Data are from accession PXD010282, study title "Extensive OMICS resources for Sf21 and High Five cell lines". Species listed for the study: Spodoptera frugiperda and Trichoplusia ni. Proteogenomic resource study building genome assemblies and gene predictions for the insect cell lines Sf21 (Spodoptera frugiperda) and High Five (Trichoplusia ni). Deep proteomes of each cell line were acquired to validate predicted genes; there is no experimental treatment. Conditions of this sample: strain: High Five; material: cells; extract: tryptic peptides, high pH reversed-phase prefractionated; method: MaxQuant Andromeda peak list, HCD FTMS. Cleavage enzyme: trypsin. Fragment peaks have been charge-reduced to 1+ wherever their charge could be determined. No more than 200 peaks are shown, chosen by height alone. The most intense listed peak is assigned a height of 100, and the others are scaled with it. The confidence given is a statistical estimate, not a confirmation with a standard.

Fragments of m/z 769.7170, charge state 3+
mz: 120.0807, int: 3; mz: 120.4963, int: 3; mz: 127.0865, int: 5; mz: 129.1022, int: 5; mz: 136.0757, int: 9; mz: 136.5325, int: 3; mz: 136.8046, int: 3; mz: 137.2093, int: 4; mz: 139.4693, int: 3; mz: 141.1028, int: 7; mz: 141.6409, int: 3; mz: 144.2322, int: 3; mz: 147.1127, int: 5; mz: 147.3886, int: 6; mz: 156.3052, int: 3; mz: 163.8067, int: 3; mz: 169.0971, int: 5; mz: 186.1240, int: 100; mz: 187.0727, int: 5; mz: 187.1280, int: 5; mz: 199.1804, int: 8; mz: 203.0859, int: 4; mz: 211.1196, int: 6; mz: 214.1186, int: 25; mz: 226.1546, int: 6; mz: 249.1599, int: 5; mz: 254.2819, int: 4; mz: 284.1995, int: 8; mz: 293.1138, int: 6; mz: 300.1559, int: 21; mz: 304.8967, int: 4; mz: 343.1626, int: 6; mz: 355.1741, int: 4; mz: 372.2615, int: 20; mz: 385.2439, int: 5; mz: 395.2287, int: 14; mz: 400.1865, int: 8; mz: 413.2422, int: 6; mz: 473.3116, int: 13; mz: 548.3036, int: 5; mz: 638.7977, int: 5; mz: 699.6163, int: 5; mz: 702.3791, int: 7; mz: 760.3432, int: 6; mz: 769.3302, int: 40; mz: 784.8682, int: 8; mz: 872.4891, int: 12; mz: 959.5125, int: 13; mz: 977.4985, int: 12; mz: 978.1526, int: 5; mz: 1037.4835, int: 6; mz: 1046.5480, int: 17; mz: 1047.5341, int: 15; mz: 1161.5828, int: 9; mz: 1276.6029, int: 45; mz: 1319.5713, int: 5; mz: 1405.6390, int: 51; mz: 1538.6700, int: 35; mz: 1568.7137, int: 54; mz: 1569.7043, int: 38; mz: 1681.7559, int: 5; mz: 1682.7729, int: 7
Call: NVEGLLIYEDDSSGLNDTPKK, probability 99%
Molecular formula: C99H159N25O38 | Matched intensity: 69% | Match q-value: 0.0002 | Order taken from the database: N1-V2, G14-L15, N16-D17, P19-K20
Peaks accounted for:
y1: 147.1127
y3: 372.2615
y4: 473.3116
y6: 702.3791
y8: 872.4891
y9: 959.5125
y10: 1046.5480
y11: 1161.5828
y12: 1276.6029
y12(2+): 638.7977
y13: 1405.6390
y14: 1568.7137
y14(2+): 784.8682
y19(2+): 1047.5341
b2: 214.1186
b3: 343.1626
b4: 400.1865
y1-H2O: 129.1022
a2: 186.1240
internal EG: 187.0727
internal PK: 226.1546
internal GLL: 284.1995
internal YE: 293.1138
internal EGL: 300.1559
internal EGLL: 413.2422
imm. Y: 136.0757
a2 isotope: 187.1280
y14 isotope: 1569.7043